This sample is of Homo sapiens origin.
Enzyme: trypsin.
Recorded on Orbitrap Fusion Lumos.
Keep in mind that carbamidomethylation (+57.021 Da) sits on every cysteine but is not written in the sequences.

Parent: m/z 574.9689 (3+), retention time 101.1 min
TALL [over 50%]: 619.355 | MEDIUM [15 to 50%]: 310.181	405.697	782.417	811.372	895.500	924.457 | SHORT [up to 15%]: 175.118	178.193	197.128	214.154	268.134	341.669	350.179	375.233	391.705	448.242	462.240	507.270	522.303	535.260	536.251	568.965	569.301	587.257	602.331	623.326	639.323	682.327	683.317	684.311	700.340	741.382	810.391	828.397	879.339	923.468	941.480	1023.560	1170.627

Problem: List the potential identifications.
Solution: QLSSHFQIYPFSLR
Match confidence: 0.99

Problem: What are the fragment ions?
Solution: y1 (175.118); y3 (375.233); y4 (522.303); y5 (619.355); y5 2+ (310.181); y6 (782.417); y7 (895.500); y8 (1023.560); y9 (1170.627); y12 2+ (741.382); b6 (700.340); b7 (828.397); b8 (941.480); y5-NH3 (602.331); b5-H2O (535.260); b5-H2O 2+ (268.134); b6-H2O (682.327); b6-NH3 (683.317); b6-H2O 2+ (341.669); b7-H2O (810.391); b7-NH3 (811.372); b7-H2O 2+ (405.697); b8-H2O (923.468); b8-NH3 (924.457); b8-H2O 2+ (462.240); a2 (214.154); precursor-H2O 3+ (568.965); precursor-H2O 3+ M+1 (569.301)